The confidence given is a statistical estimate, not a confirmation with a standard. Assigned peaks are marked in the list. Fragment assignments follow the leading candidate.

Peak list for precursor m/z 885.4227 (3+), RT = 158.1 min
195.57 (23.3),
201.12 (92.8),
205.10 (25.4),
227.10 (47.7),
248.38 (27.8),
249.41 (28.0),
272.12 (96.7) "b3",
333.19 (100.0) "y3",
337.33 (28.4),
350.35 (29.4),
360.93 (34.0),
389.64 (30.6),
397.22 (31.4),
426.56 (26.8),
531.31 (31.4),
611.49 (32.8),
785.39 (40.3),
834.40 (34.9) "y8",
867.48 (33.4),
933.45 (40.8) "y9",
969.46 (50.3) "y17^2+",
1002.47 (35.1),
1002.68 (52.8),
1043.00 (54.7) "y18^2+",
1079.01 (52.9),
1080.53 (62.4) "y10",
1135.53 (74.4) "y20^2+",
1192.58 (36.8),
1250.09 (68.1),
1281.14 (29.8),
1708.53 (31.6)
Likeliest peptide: GVDINAFSDEERQIFVESLGDSAR
How sure: high
Modified residues: none; Mass error: -5.9 ppm; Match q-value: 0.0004; Protein match: Xylose isomerase-like TIM barrel domain-containing protein (CT0944, Q8KDV0); Protein's organism: Chlorobaculum tepidum; Neutral mass: 2653.246 Da; Stretches of unproven order: G1-D3, N5-A6, S8-I14, E17-D21, S22-R24

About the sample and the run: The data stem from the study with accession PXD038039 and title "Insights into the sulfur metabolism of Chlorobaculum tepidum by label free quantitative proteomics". The material is from Chlorobaculum tepidum TLS. Sample details: material: whole cell lysate; time: 40 hours post incubation. The protease used was trypsin. Fragmentation used: HCD.